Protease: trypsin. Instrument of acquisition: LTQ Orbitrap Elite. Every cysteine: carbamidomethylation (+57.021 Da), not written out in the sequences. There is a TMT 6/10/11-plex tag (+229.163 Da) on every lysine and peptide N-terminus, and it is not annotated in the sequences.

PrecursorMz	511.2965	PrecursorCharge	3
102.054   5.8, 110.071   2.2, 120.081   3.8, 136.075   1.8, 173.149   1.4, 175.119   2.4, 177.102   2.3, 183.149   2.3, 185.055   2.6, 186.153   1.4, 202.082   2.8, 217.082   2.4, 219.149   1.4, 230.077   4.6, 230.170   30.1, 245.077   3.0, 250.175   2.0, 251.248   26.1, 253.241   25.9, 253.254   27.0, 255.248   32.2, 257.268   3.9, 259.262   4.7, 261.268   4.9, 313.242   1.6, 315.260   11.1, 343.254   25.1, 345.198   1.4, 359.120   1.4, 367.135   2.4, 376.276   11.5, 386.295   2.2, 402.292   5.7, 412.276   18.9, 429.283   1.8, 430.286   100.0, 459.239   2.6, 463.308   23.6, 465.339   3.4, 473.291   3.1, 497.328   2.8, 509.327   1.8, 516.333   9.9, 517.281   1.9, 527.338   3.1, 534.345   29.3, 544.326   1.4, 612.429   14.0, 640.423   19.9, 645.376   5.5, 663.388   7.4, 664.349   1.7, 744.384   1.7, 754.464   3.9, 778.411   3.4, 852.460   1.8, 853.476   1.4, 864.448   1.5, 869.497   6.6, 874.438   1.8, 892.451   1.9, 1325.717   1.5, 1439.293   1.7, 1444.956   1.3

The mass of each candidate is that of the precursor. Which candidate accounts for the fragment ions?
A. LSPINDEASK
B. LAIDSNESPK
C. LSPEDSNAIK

LSPINDEASK, listed as A. Matched fragment ions of the b and y series: 12 for A, 2 for B and 4 for C.

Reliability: 99%
Explained peaks:
m/z 102.054: immonium E
m/z 202.082: internal-ND-CO
m/z 217.082: internal-DE-CO
m/z 230.077: internal-ND
m/z 230.170: cleaved tag
m/z 245.077: internal-DE
m/z 315.260: a_1
m/z 343.254: b_1
m/z 359.120: internal-NDE
m/z 376.276: y_1
m/z 402.292: a_2
m/z 412.276: b_2-H2O
m/z 430.286: b_2
m/z 463.308: y_2
m/z 509.327: b_3-H2O
m/z 516.333: y_3-H2O
m/z 527.338: b_3
m/z 534.345: y_3
m/z 612.429: a_4
m/z 640.423: b_4
m/z 645.376: y_4-H2O
m/z 663.388: y_4
m/z 754.464: b_5
m/z 778.411: y_5
m/z 852.460: b_6-NH3
m/z 869.497: b_6
m/z 892.451: y_6